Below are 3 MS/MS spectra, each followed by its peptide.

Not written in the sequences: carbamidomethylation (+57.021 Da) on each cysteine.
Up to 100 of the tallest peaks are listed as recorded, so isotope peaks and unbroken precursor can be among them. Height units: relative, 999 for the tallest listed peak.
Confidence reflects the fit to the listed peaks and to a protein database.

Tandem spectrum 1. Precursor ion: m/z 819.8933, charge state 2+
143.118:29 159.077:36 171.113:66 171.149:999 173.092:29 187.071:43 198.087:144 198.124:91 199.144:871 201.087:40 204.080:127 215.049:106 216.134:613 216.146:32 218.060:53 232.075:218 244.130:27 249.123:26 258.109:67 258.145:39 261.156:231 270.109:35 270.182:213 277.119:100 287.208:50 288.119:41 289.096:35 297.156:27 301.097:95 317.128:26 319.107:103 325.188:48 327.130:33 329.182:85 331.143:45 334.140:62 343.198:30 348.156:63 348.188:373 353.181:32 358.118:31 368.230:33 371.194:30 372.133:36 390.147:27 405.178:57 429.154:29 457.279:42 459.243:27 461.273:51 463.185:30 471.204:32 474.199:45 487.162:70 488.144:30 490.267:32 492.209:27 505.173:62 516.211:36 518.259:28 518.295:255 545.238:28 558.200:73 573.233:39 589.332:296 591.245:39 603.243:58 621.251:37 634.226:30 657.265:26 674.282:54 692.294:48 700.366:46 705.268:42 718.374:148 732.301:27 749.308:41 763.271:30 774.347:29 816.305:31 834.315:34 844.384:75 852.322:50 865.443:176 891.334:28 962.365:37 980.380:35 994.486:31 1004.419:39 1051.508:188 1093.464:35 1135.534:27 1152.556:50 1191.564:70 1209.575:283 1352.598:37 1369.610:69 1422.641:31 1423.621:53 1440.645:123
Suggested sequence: VVACGTGEFEAGISKN (99%)
Intensity explained: 77% | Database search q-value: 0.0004 | Protein: Elongation factor 1-alpha (eef-1A.1, P53013) | Protein positions: 115-130 | Precursor neutral mass: 1637.772 Da | Termini: one end was not made by the enzyme | Residues whose order the peaks leave open: K15-N16
Fragment matches: y2 at 261.156; y3 at 348.188; y4 at 461.273; y5 at 518.295; y6 at 589.332; y7 at 718.374; y8 at 865.443; y9 at 994.486; y10 at 1051.508; y11 at 1152.556; y12 at 1209.575; y13 at 1369.610; y14 at 1440.645; b2 at 199.144; b3 at 270.182; b8 at 774.347; y2-NH3 at 244.130; y7-H2O at 700.366; y11-NH3 at 1135.534; y12-H2O at 1191.564; y14-H2O at 1422.641; y14-NH3 at 1423.621; a2 at 171.149; internal VA-CO at 143.118; internal GT at 159.077; internal VA at 171.113; internal EA-CO at 173.092; internal GE at 187.071; internal SK-H2O at 198.124; internal EA at 201.087; internal AC-CO at 204.080; internal SK at 216.134; internal CG at 218.060; internal AC at 232.075; internal EF-CO at 249.123; internal EAG at 258.109; internal GIS at 258.145; internal TGE-H2O at 270.109; internal EF at 277.119; internal TGE at 288.119; internal ACG at 289.096; internal CGT-H2O at 301.097; internal CGT at 319.107; internal AGIS at 329.182; internal VAC at 331.143; internal GEF at 334.140; internal FEA at 348.156; internal EAGI at 371.194; internal ACGT at 390.147; internal FEAG at 405.178; internal GEFE at 463.185

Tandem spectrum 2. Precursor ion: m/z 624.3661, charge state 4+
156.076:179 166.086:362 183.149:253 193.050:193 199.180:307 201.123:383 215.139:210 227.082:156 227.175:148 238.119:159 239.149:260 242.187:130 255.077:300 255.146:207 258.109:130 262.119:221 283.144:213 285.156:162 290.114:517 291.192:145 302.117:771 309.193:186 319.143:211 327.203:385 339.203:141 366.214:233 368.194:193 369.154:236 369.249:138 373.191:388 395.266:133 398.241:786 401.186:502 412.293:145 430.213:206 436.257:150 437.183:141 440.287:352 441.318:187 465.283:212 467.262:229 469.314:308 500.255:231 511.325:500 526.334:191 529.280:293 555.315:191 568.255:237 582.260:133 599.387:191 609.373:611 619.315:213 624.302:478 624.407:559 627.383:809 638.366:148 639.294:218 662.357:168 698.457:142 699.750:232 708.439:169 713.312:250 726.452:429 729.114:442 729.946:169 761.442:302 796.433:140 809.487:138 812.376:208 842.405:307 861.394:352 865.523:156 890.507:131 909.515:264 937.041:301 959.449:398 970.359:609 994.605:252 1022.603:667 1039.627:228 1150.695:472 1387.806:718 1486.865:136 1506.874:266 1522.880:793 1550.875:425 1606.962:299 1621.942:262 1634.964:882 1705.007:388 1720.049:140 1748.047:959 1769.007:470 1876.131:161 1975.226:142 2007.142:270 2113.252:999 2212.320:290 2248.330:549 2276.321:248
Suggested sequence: KIGGIGTVPVGRVETGIIKPGM[+15.9949]VVT (90%)
Intensity explained: 39% | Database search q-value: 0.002 | Protein: Elongation factor 1-alpha (eef-1A.1, P53013) | Protein positions: 255-279 | Precursor neutral mass: 2493.435 Da | Termini: one end was not made by the enzyme | Residues whose order the peaks leave open: K1-I2, G3-I5, P9-G16, P20-V23, V24-T25
Fragment matches: y6 at 619.315; y17 at 1769.007; b2 at 242.187; b5 at 469.314; b6 at 526.334; b7 at 627.383; b8 at 726.452; b16 2+ at 761.442; b17 at 1634.964; b18 at 1748.047; b19 at 1876.131; b23 at 2276.321; y2-H2O at 201.123; y6-CH4SO at 555.315; y17-CH4SO at 1705.007; b4-NH3 at 339.203; b7-H2O at 609.373; b8-H2O at 708.439; b18-H2O 2+ at 865.523; b22-CH4SO at 2113.252; b23-CH4SO at 2212.320; a5 at 441.318; a7 at 599.387; a8 at 698.457; a17 at 1606.962; a18 at 1720.049; a23 at 2248.330; internal GGIG at 285.156; internal PGM[+15.9949] at 302.117; internal PGM[+15.9949]V at 401.186; internal GIIK at 412.293; internal KPGM[+15.9949] at 430.213; internal PGM[+15.9949]VV at 500.255; internal PVGRVE at 638.366

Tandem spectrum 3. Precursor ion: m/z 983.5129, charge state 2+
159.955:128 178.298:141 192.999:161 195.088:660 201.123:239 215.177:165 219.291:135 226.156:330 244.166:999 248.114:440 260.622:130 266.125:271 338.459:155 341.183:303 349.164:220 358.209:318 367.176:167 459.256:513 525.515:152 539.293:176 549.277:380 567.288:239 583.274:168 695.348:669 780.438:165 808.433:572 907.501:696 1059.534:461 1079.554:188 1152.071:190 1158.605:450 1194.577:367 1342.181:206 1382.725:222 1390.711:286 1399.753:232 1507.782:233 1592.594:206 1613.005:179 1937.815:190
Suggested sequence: HGATSIQLVGDDLTVTNPK (99%)
Intensity explained: 81% | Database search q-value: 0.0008 | Protein: Enolase (enol-1, Q27527) | Protein positions: 309-327 | Precursor neutral mass: 1965.011 Da | Termini: one end was not made by the enzyme | Residues whose order the peaks leave open: H1-G2, S5-I6, G10-D11, L13-V15, P18-K19
Fragment matches: y2 at 244.166; y3 at 358.209; y4 at 459.256; y10 at 1059.534; y11 at 1158.605; y13 at 1399.753; b2 at 195.088; b3 at 266.125; b4 at 367.176; b6 at 567.288; b7 at 695.348; b8 at 808.433; b9 at 907.501; b11 at 1079.554; b12 at 1194.577; b15 at 1507.782; y2-H2O at 226.156; y3-NH3 at 341.183; y13-NH3 at 1382.725; b3-H2O at 248.114; b4-H2O at 349.164; b6-H2O at 549.277; b14-H2O at 1390.711; a6 at 539.293; a8 at 780.438; internal SI at 201.123

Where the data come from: Material from Caenorhabditis elegans was analysed. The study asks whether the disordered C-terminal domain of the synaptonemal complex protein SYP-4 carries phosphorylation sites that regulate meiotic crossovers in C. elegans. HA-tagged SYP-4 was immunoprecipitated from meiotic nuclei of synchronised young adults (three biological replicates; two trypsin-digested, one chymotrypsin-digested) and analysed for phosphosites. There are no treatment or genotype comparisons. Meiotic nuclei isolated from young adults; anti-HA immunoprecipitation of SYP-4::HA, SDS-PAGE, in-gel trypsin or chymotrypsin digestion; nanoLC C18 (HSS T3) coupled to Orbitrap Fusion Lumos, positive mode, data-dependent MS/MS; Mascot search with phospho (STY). Enzyme: chymotrypsin.